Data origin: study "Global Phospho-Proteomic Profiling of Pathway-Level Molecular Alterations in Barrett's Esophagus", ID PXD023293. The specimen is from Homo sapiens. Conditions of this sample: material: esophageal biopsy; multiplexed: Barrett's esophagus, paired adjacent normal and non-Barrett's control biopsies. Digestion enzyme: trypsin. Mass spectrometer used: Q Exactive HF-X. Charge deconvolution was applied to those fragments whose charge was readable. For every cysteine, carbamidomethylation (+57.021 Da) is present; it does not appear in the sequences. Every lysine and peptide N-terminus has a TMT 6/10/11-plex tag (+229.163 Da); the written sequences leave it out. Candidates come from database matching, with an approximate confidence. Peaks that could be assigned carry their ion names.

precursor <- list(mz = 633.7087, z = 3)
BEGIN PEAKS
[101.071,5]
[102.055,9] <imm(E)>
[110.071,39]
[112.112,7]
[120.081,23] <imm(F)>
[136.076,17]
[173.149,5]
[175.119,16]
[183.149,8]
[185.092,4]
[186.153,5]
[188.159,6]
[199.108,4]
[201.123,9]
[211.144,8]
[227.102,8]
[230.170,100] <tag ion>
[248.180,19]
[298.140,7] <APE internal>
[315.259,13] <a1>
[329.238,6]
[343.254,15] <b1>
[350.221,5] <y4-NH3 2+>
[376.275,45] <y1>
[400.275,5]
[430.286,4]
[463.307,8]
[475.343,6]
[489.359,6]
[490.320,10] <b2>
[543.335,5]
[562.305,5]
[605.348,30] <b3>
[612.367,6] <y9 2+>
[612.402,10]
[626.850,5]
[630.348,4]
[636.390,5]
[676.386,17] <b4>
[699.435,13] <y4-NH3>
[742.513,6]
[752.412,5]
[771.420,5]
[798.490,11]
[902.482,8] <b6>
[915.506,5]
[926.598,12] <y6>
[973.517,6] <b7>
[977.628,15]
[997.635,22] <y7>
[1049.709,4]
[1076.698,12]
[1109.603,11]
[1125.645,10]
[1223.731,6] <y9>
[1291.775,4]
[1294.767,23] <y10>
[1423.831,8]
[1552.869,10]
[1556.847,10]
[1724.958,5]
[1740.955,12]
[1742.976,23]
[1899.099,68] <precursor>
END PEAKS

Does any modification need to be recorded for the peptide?
None to report.

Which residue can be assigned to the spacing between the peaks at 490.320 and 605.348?
The residue matching the gap of 115.028 is aspartate (D), residue mass 115.027.

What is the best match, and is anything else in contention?
LFDAPEAPLPSRK [secure]